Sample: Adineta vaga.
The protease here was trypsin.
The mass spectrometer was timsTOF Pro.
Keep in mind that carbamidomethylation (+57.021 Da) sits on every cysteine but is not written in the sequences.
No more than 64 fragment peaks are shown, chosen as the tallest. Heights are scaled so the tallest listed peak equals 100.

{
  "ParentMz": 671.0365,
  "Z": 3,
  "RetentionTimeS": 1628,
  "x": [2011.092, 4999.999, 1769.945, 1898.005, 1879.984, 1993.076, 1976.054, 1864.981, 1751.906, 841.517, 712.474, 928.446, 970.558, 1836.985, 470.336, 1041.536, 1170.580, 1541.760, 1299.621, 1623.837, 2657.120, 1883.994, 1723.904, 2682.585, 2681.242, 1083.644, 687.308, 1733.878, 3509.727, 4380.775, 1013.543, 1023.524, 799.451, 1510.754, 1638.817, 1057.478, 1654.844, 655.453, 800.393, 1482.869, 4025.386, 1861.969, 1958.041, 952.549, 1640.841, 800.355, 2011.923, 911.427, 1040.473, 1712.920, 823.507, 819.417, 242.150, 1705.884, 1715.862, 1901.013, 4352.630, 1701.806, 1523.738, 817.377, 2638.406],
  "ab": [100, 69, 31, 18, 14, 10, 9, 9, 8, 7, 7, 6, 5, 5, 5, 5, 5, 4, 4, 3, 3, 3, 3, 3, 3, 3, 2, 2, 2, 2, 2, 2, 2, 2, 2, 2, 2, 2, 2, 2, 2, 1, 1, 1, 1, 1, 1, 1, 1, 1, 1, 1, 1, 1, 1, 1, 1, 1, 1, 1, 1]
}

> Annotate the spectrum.
y4 470.336, y6 +GK 655.453, y7 +G 712.474, y8 +E 841.517, y9 +E 970.558, y10 +L 1083.644, y13 +RDK 1482.869, y14^2 +D 799.451, y15 +D 1712.920, y16 +G 1769.945, y17 +Q 1898.005, b2 +LQ 242.150, b7 800.355, b8 +K 928.446, b9 +L 1041.536, b10 +E 1170.580, b11 +E 1299.621, b14 +GGK 1541.760, b15 +P 1638.817, b16 +L 1751.906, b17 +L 1864.981, y8-18 823.507, y9-18 952.549, y17-18 1879.984, b8-17 911.427, b9-18 1023.524, b14-18 1523.738, b16-18 1733.878, a9 1013.543, a16 1723.904, a17 1836.985, parent 2011.092

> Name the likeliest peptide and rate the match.
LQGDDRDKLEEGGKPLLK
Assignment confidence: 99%

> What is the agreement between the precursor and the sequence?
By calculation the m/z is 671.0321, which means an error of +6.5 ppm.

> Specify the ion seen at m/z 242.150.
The peak at m/z 242.150 is b2: the first 2 residues (LQ), charge 1+.